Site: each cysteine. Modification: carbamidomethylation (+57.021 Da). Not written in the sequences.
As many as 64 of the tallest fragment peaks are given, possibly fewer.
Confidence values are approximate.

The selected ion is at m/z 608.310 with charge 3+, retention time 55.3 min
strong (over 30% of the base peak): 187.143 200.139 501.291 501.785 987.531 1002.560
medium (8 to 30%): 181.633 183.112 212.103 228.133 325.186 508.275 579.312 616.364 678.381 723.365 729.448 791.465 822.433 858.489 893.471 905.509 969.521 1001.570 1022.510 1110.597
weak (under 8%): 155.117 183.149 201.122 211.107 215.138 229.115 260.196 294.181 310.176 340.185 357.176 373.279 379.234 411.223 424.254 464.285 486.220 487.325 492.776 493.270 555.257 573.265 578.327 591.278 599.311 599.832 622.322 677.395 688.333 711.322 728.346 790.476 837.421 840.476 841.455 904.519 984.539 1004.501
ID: EVFTNPLEAVTNPTYK
Estimated confidence: 90%
Competing matches: -
Modified residues: none
Monoisotopic mass: 1821.9149 Da
Protein match: 3-keto-steroid reductase ERG27 (ERG27, Q12452)
Location: 119-134
Organism: Saccharomyces cerevisiae
Observed mass: 1821.908 Da
Fragment matches:
ion	m/z
a2	201.12
b2-H2O	211.11
b2	229.12
y2	310.18
y3	411.22
y4	508.28
b5-H2O	573.27
b5	591.28
y5	622.32
b6	688.33
y6	723.37
y7	822.43
y8	893.47
y9-H2O	1004.50
y9	1022.51
Probably co-isolated: NIEELENLLK, 2+, precursor 607.83. Ions: b2 228.13, y2 260.20, b3 357.18, y3 373.28, b4 486.22, y4 487.33, y5 616.36, b6 728.35, y6 729.45, y7 858.49, y8 987.53

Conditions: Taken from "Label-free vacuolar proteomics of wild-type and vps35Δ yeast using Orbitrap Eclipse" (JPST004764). Sample source (organism): Saccharomyces cerevisiae. Conditions of this sample: strain: BY4741; material: isolated vacuoles; genotype: vps35 deletion; time: stationary phase. The digesting enzyme was trypsin. The spectra come from Orbitrap Eclipse, and fragmentation was by HCD.